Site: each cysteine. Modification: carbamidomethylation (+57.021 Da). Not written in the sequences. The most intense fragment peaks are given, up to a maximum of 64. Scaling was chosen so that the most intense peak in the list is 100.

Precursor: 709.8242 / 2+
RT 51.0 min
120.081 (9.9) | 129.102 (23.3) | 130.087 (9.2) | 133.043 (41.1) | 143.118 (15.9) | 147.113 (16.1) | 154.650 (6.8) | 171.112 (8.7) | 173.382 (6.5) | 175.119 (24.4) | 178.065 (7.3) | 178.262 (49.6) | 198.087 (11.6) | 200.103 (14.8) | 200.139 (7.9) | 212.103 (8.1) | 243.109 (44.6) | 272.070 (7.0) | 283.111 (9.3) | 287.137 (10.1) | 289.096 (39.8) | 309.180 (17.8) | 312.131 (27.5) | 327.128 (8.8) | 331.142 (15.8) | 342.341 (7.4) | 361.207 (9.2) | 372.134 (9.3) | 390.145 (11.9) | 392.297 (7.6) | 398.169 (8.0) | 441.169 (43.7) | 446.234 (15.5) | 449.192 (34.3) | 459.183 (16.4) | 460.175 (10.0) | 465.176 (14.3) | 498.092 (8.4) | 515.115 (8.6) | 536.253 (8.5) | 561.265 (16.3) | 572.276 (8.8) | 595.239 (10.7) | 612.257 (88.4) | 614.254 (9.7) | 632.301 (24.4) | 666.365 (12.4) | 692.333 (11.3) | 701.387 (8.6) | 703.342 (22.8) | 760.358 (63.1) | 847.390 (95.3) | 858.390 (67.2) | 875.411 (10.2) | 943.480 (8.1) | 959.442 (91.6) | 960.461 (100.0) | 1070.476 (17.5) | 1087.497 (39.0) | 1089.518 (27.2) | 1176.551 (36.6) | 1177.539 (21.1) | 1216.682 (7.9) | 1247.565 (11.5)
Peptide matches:
1) [Carbamyl]-AQSELSGAADEAAR, probability 0.85
Modifications: carbamylation on the N-terminus | Elemental formula: C55H91N19O25 | Calculated monoisotopic mass: 1417.6433 Da | Precursor error: -6.7 ppm | Matched intensity: 38% | Bonds covered: 10 of 13 | Source protein: ATP synthase F(1) complex subunit delta, mitochondrial (Atp5f1d, Q9D3D9) | Protein's organism: Mus musculus
Assigned peaks: 175.119 [y(1)], 200.103 [int(GAA)], 243.109 [b(2)], 287.137 [int(SGAA)], 312.131 [b(3)-H2O], 441.169 [b(4)-H2O], 446.234 [y(4)], 459.183 [b(4)], 536.253 [y(11)-H2O^2], 561.265 [y(5)], 632.301 [y(6)], 703.342 [y(7)], 760.358 [y(8)], 847.390 [y(9)], 858.390 [b(9)], 1089.518 [y(11)], 1176.551 [y(12)]

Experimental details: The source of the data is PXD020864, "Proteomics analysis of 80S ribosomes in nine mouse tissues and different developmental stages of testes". Source species: Mus musculus. The proteins underwent trypsin digestion. Run on Orbitrap Fusion Lumos, fragmented with HCD.